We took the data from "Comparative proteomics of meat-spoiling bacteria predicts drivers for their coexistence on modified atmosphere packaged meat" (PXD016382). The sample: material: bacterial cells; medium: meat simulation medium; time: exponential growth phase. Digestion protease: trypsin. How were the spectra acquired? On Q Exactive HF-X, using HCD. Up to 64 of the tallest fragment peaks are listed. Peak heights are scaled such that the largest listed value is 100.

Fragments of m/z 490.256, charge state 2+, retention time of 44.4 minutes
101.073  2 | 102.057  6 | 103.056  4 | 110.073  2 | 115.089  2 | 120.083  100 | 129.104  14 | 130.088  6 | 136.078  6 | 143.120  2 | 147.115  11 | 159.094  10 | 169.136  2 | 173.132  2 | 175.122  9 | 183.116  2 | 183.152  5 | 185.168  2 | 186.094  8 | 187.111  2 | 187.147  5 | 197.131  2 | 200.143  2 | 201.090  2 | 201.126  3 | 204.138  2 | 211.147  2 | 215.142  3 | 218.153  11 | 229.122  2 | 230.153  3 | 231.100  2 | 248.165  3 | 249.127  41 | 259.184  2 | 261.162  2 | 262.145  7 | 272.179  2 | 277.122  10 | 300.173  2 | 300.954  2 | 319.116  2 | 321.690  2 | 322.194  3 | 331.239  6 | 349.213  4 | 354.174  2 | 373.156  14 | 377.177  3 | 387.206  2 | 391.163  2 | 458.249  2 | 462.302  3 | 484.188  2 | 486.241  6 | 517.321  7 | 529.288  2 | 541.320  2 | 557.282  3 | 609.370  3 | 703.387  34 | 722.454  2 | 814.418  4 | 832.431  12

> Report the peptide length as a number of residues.
8 residues.

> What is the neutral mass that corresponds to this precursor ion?
Result 978.497 Da; calc: (m/z − 1.00728) × 2.

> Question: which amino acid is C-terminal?
K, that is, lysine.

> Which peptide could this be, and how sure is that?
FEGEWLAK
Estimated confidence: firm, 99%

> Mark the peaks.
102.057 [immonium E], 120.083 [immonium F], 129.104 [y1-H2O], 130.088 [y1-NH3], 147.115 [y1], 159.094 [immonium W], 200.143 [y2-H2O], 201.126 [y2-NH3], 218.153 [y2], 249.127 [a2], 272.179 [internal-WL-CO], 277.122 [b2], 300.173 [internal-WL], 331.239 [y3], 373.156 [internal-GEW], 486.241 [internal-GEWL], 517.321 [y4], 703.387 [y6], 814.418 [y7-H2O], 832.431 [y7]
Probable second peptide in the scan: EELFITTK/2 at m/z 490.78, with 248.165 [y2], 349.213 [y3], 462.302 [y4], 609.370 [y5], 722.454 [y6]